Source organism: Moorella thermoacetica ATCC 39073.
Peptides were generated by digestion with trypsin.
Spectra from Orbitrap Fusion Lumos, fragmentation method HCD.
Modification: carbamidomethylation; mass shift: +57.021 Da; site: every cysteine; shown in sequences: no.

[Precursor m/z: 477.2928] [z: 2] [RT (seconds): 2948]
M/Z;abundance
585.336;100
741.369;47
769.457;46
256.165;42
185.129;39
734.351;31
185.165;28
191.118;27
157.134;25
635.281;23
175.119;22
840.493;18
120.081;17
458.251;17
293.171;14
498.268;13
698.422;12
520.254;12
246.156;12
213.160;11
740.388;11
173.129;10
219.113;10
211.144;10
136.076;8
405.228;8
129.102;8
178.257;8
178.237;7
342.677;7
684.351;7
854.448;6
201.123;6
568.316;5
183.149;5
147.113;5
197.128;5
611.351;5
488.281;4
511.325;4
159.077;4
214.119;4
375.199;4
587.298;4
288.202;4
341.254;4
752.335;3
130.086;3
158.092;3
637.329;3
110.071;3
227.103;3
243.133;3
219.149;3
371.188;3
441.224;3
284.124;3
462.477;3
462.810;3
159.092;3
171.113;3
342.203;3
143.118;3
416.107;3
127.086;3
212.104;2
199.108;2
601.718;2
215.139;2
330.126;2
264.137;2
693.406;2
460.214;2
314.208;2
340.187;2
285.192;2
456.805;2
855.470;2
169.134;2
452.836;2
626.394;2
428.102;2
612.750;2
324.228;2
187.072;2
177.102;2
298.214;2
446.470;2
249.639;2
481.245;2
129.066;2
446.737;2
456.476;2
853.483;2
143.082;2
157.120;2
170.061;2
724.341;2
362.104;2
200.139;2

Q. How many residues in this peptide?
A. 9 amino acid residues.

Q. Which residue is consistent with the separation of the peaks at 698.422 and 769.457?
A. The match is alanine (A): gap 71.035, residue mass 71.037.

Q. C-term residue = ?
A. R, that is, arginine.

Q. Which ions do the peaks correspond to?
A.
y1+ +R: 175.119
y2+ +A: 246.156
y3+ +E: 375.199
y4+ +L: 488.281
y5+ +P: 585.336
y5++: 293.171
y6+ +L: 698.422
y7+ +A: 769.457
y8+ +A: 840.493
b2+ +LA: 185.129
b3+ +A: 256.165
y1-NH3+: 158.092
a2+: 157.134
internal AA: 143.082
internal LP-CO: 183.149
internal LP: 211.144
internal LE-CO: 215.139
internal LE: 243.133
internal LPL: 324.228
internal PLE: 340.187

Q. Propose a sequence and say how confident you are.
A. LAALPLEAR (confidence 0.99)
Apparently also in the isolation window: VLGPEPWR (2+), giving b2+ 213.160, y3+ 458.251, y4+ 587.298, y5+ 684.351, y6+ 741.369, y7+ 854.448